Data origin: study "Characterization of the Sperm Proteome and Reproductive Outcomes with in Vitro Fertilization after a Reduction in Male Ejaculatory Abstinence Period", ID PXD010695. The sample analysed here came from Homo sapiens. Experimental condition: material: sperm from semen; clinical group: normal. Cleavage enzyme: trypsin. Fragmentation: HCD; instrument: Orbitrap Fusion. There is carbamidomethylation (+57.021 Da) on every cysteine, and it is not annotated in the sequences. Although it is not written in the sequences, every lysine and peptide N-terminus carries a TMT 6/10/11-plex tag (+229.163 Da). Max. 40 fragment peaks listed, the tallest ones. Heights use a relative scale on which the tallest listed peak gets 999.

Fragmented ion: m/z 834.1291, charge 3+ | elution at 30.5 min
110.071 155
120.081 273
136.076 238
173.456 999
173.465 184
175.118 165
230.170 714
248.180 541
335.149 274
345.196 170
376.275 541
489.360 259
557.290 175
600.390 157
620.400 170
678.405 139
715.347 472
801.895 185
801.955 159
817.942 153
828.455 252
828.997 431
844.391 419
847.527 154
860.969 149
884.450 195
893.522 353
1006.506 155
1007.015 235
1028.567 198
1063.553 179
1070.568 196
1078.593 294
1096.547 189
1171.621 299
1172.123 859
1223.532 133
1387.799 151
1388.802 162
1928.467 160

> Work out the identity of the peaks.
whole tag = 230.170, b1 = 345.196, y1 = 376.275, y2 = 489.360, b8^2+ = 557.290, y3 = 620.400, b5 = 715.347, p-NH3^3+ = 828.455, y12^2+ = 828.997, b6 = 844.391, y5 = 847.527, b14^2+ = 884.450, y13^2+ = 893.522, b16^2+ = 1006.506, b16^2+ iso1 = 1007.015, y17^2+ = 1078.593, b8-NH3 = 1096.547, y10 = 1387.799, y10 iso1 = 1388.802

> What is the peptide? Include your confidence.
DTGPDELRPMLAQNLMLK - confident

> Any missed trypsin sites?
Missed cleavages: none.

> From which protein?
WD repeat-containing protein 19 (WDR19, Q8NEZ3), residues 643 to 660.

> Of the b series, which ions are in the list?
b1, b5, b6, b8, b14 and b16.

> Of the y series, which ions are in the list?
y1, y2, y3, y5, y10, y12, y13 and y17.